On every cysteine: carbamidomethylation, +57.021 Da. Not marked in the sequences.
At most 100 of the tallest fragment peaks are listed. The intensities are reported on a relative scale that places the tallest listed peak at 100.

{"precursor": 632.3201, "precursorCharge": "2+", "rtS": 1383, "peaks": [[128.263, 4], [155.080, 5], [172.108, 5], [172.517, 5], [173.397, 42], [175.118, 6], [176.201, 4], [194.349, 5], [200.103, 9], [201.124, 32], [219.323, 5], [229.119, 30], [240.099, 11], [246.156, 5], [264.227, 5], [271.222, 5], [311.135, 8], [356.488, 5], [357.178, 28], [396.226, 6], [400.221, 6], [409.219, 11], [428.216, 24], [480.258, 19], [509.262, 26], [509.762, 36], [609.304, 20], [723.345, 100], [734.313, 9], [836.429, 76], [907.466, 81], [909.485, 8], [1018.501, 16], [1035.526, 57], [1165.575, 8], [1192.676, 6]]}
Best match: VQ[+0.9840]QAINEAYAR
Estimated probability: 98%
Close rivals: n/a
Modifications: deamidation on Q2; Formula: C54H86N16O19; Share of listed intensity explained: 73%; Bonds covered: 9 of 10; Protein's organism: Ferrimicrobium acidiphilum
Fragment assignments: 172.108: int QA-CO; 175.118: y1; 200.103: int QA; 201.124: a2; 229.119: b2; 246.156: y2; 357.178: b3; 400.221: a4; 409.219: y3; 428.216: b4; 480.258: y4; 509.262: y9-H2O++; 609.304: y5; 723.345: y6; 836.429: y7; 907.466: y8; 1035.526: y9

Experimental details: The sample was taken from Ferrimicrobium acidiphilum DSM 19497. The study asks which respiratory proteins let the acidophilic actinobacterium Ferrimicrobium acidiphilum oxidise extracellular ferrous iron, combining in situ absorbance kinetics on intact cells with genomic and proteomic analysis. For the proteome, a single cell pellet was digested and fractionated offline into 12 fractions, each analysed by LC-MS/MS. Sample details: run type: fraction series; strain: DSM 19497; material: cells; fraction: basic reverse phase fraction 05. Cleaved with trypsin. Fragmentation was carried out by HCD, with Orbitrap Fusion as the instrument.